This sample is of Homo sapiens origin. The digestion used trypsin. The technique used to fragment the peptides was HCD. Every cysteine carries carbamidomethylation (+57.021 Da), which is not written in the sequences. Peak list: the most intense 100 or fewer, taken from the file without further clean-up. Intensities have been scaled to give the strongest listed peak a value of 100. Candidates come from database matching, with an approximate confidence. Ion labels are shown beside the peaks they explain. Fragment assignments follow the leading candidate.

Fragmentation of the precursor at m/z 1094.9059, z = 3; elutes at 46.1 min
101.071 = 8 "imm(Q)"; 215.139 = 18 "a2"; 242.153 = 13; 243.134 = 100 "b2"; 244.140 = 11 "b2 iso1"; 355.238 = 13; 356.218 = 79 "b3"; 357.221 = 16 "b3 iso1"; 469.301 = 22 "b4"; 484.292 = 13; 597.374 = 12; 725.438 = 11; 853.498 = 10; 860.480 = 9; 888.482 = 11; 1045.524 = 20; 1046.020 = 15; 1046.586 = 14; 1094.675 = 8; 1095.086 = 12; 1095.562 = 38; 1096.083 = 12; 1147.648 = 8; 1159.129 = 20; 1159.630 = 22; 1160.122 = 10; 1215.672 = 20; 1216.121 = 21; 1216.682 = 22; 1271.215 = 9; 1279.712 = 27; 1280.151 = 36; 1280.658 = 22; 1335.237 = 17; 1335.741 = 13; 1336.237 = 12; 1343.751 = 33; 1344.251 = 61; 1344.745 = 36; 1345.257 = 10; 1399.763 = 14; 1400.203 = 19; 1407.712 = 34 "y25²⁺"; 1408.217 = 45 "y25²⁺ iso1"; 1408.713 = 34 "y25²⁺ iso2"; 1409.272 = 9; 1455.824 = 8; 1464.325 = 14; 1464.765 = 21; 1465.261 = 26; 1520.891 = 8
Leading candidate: LEILQQQLQVANEARDSAQTSVTQAQREK
Est. probability: 0.60
Neutral mass: 3281.696 Da